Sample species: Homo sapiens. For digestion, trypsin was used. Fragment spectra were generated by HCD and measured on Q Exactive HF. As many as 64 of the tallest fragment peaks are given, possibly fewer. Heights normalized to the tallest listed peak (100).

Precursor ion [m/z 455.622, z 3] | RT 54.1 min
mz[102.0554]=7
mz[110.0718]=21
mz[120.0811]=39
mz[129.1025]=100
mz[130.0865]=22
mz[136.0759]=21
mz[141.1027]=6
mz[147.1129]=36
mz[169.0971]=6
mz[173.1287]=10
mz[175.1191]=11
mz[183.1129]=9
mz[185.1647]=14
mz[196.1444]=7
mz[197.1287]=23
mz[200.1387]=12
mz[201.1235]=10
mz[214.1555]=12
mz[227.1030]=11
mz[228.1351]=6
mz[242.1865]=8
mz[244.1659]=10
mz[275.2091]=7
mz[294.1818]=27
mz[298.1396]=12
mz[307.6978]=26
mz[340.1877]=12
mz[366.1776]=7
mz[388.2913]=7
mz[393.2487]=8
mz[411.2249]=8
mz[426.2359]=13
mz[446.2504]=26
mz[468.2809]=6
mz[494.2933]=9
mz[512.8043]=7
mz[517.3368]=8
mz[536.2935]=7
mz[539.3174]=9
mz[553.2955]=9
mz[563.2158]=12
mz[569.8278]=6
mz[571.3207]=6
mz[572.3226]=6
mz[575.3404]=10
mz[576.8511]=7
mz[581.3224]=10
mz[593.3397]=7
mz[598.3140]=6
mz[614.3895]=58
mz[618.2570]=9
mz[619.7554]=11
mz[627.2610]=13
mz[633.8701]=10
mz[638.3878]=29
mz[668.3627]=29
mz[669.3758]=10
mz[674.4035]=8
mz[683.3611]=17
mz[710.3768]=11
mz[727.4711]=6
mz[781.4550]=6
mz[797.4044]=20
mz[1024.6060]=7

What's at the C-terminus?
K, lysine.

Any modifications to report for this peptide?
The answer is no.

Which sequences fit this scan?
IVKPAEIPELKK, 0.99

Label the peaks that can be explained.
y1 at 147.1129; y2 at 275.2091; y3 at 388.2913; y4 at 517.3368; y5 at 614.3895; y5++ at 307.6978; y6 at 727.4711; y9 at 1024.6060; y9++ at 512.8043; y10++ at 576.8511; b6 at 638.3878; y1-H2O at 129.1025; y1-NH3 at 130.0865; a2 at 185.1647; internal-PAE at 298.1396; internal-EIP at 340.1877; internal-PAEI at 411.2249; internal-KPAE at 426.2359; internal-PELK at 468.2809; E immonium at 102.0554

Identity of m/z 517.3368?
At m/z 517.3368: y4, corresponding to the last 4 residues (ELKK), charge 1+.